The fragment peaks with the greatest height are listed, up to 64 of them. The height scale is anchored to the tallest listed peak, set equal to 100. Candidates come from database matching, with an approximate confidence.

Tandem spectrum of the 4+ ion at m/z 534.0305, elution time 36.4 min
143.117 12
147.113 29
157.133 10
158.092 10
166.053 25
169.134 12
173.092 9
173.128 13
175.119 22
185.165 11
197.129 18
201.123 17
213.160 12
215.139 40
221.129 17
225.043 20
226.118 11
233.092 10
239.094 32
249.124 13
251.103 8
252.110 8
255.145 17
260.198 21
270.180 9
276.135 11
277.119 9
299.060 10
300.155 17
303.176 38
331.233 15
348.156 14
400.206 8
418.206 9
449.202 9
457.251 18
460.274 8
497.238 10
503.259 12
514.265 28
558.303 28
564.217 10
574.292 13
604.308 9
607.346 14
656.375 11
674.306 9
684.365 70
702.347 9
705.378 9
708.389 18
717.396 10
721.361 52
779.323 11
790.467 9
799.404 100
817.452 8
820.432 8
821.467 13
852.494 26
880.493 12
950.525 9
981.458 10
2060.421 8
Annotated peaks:
mz,ion
158.092,y1-NH3
175.119,y1
300.155,internal-LAD
303.176,y3
348.156,b7 2+
400.206,y8 2+
418.206,y4
497.238,internal-PQGVD
564.217,b6-H2O
574.292,y6
702.347,y7
799.404,y8
Peptide: GGTDNHLVLADLKPQGVDGAR [highly likely]
Precursor mass error: -2.1 ppm
Bonds covered: 7 of 20
Species: Madurella mycetomatis
Observed mass: 2132.093 Da

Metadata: Taxonomy: Madurella mycetomatis. Sample conditions: strain: MM55; material: mycelia; treatment: iron limitation; time: 7 days; medium: iron-deplete yeast nitrogen base with glucose and glutamine, pH 6.5; extract: SDS lysate, FASP tryptic digest. The enzyme used for digestion was trypsin. Fragmentation: HCD; instrument: Q Exactive.